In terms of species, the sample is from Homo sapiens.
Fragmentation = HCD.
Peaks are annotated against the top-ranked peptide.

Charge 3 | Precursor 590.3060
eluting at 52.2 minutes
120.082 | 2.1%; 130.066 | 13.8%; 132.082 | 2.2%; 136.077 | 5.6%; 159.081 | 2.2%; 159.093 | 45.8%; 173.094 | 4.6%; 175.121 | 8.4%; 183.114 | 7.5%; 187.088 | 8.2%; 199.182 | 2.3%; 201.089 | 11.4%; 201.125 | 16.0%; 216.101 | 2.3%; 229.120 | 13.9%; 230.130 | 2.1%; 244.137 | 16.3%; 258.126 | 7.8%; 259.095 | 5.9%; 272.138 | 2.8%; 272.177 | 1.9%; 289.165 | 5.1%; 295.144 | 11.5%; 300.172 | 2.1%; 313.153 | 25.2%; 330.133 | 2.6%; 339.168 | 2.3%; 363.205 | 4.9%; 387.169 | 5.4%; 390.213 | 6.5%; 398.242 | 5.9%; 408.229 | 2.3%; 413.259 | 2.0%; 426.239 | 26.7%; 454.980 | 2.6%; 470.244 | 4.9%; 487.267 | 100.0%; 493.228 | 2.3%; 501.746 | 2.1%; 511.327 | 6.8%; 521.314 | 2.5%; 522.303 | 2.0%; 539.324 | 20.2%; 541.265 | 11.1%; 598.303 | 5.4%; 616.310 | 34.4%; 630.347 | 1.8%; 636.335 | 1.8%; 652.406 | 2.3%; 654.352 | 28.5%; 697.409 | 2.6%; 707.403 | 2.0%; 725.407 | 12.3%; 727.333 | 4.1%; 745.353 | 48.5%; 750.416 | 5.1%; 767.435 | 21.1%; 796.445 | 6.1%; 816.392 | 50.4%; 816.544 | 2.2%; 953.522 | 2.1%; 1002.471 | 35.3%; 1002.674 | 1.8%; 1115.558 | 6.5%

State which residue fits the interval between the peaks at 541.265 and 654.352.
A gap of 113.087 fits leucine or isoleucine (L/I), residue mass 113.084.

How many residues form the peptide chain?
Its length is 15 residues.

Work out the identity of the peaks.
y1 175.121 | y2 289.165 | y3 390.213 | y4 487.267 | y4²⁺ 244.137 | y5 616.310 | y6 745.353 | y7 816.392 | y8 1002.471 | y8²⁺ 501.746 | y9 1115.558 | b2 229.120 | b5 541.265 | b6 654.352 | b7 767.435 | b8 953.522 | y2-NH3 272.138 | y4-NH3 470.244 | y5-H2O 598.303 | y8-NH3²⁺ 493.228 | b6-H2O 636.335 | b7-NH3 750.416 | a2 201.125 | int. AE-CO 173.094 | int. AE 201.089 | int. SQ 216.101 | int. WA-CO 230.130 | int. WA 258.126 | int. EE 259.095 | int. LW-CO 272.177 | int. PSQ-H2O 295.144 | int. LW 300.172 | int. PSQ 313.153 | int. AEE 330.133 | int. WAE 387.169 | int. LLW 413.259 | int. PSQL 426.239 | int. PSQLL 539.324 | int. PSQLLW 725.407 | imm. W 159.093

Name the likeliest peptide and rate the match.
LDPSQLLWAEEPTNR
Confidence: very high